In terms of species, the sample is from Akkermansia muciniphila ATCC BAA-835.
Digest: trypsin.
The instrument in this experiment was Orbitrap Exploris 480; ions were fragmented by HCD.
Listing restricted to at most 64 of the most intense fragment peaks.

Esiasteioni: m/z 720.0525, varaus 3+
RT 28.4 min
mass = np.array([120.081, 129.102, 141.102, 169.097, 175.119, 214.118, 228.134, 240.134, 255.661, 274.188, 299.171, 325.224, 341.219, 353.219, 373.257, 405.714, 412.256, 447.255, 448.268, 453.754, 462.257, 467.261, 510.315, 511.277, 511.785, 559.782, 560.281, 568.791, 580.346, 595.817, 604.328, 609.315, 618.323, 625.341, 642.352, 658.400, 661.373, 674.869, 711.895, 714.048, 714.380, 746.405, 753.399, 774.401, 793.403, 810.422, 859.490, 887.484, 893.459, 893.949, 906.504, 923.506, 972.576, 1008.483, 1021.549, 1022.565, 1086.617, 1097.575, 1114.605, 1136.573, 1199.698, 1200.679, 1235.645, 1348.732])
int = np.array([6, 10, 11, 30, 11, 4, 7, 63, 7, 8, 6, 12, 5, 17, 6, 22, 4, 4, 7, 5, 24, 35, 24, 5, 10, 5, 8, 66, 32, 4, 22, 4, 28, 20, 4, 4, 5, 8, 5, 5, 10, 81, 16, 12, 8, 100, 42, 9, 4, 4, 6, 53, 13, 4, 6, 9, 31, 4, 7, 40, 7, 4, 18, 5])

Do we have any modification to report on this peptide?
Modifications to report: none.

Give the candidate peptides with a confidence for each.
KYRPLTFDDVLGQDHVVR (99%)

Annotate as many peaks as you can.
* 810.422 = y7
* 568.791 = b9^2
* 923.506 = y8
* 1136.573 = b9
* 618.323 = b10^2
* 462.257 = y8^2
* 510.315 = y4
* 405.714 = y7^2
* 625.341 = y5
* 1235.645 = b10
* 753.399 = y6
* 175.119 = y1
* 714.380 = parent-NH3^3
* 511.785 = y9^2
* 1022.565 = y9
* 560.281 = b9-NH3^2
* 674.869 = b11^2
* 793.403 = y7-NH3
* 274.188 = y2
* 448.268 = b3
* 255.661 = y4^2
* 1021.549 = b8
* 299.171 = internal LGQ
* 373.257 = y3
* 120.081 = Imm-F
* 511.277 = b8^2
* 559.782 = b9-H2O^2
* 1348.732 = b11
* 714.048 = parent-H2O^3
* 609.315 = b10-H2O^2
* 893.459 = b15^2
* 658.400 = b5

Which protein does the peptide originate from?
DNA polymerase III subunit gamma/tau (dnaX, B2URG8), residues 9 to 26.

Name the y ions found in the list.
y1, y2, y3, y4, y5, y6, y7, y8 and y9.

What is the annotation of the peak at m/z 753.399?
Assignment for m/z 753.399: y6, i.e. the last 6 residues (QDHVVR), charge 1+.

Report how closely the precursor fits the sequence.
The mass error is +1.2 ppm, as the calculated m/z is 720.0516.